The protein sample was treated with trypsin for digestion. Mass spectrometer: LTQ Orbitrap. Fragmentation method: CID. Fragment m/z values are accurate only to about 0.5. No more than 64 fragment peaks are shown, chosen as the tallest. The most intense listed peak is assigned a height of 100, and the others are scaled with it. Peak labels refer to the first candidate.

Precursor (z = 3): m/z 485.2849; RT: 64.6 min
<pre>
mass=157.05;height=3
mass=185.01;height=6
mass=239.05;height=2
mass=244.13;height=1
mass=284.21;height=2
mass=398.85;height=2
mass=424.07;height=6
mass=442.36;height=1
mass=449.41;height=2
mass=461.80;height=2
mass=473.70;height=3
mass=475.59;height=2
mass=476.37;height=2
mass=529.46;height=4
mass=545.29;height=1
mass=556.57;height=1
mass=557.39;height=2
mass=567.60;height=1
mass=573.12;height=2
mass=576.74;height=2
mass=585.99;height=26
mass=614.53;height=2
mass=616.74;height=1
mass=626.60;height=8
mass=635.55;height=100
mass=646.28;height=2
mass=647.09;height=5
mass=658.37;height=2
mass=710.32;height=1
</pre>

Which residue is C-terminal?
K, lysine.

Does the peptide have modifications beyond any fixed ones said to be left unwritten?
No reportable modification.

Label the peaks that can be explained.
a(2): 157.05
b(2): 185.01
y(9)(2+): 529.46
y(10)(2+): 585.99
y(11)-H2O(2+): 626.60
y(11)(2+): 635.55
y(6): 658.37

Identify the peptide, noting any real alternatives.
ALVIRNETDVVPK
Match confidence: 0.99

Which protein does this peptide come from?
Phospholipase A1 (KIW84_073074, A0A9D4VQ94, Pisum sativum), residues 273 to 285.

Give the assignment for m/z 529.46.
The ion at m/z 529.46 is y(9)(2+), corresponding to the last 9 residues (RNETDVVPK), charge 2+.

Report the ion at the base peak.
The peak at m/z 635.55 comes from y(11)(2+), that is, the last 11 residues (VIRNETDVVPK), charge 2+.

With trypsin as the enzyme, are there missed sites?
The peptide has 1, after R5.